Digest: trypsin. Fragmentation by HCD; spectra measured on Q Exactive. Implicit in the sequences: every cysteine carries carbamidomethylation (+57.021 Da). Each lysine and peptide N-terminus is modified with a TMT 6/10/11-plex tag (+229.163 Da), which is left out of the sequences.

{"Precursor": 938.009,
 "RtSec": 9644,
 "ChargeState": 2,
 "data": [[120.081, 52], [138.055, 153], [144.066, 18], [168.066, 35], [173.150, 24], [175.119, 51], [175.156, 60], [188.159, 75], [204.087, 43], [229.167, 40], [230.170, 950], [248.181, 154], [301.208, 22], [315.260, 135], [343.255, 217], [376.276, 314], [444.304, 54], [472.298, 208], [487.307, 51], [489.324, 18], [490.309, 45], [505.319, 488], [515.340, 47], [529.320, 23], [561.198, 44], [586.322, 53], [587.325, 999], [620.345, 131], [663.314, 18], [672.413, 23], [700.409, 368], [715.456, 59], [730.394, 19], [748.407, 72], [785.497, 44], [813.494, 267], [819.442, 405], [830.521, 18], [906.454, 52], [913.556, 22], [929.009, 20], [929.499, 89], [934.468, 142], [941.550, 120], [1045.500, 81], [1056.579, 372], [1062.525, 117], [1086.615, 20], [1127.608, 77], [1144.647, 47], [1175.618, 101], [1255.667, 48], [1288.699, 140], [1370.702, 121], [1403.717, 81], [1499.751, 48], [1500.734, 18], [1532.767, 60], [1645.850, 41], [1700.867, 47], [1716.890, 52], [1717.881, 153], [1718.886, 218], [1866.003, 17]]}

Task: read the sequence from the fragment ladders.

Precursor m/z = 938.009, charge = 2+, neutral mass = 1874.003 Da.

We read the y series from the C-terminus, starting from water plus a proton (19.018):
y1 376.276: +357.258 = K(+229.16)
y2 505.319: +129.043 = E
y3 620.345: +115.026 = D
y4 748.407: +128.062 = Q
y5 819.442: +71.035 = A
y6 934.468: +115.026 = D
y7 1062.525: +128.057 = Q
y8 1175.618: +113.093 = L/I
y9 1288.699: +113.081 = L/I
y10 1403.717: +115.018 = D
y11 1532.767: +129.050 = E
Mass difference, last y ion to MH+: 342.24 = L/I with the terminal +229.16

b series, read from the N-terminus, starting from a proton (1.007):
b1 343.255: +342.248 = L/I with the terminal +229.16
b2 472.298: +129.043 = E
b3 587.325: +115.027 = D
b4 700.409: +113.084 = L/I
b5 813.494: +113.085 = L/I
b6 941.550: +128.056 = Q
b7 1056.579: +115.029 = D
b8 1127.608: +71.029 = A
b9 1255.667: +128.059 = Q
b10 1370.702: +115.035 = D
b11 1499.751: +129.049 = E
From the last b ion to the whole peptide (MH+, less water): 357.25 = K(+229.16)

Sequence matched: LEDLLQDAQDEK (theoretical mass 1874.004 Da). The mass differences alone cannot distinguish L from I.

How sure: 99%
Peak assignments:
cleaved tag 230.170
a1+ 315.260
b1+ 343.255
y1+ 376.276
a2+ 444.304
b2+ 472.298
y2-H2O+ 487.307
y2+ 505.319
b3+ 587.325
y3+ 620.345
a4+ 672.413
b4+ 700.409
y4-H2O+ 730.394
y4+ 748.407
a5+ 785.497
b5+ 813.494
y5+ 819.442
a6+ 913.556
precursor-H2O++ 929.009
precursor-NH3++ 929.499
y6+ 934.468
b6+ 941.550
y7-NH3+ 1045.500
b7+ 1056.579
y7+ 1062.525
b8+ 1127.608
y8+ 1175.618
b9+ 1255.667
y9+ 1288.699
b10+ 1370.702
y10+ 1403.717
b11+ 1499.751
y11+ 1532.767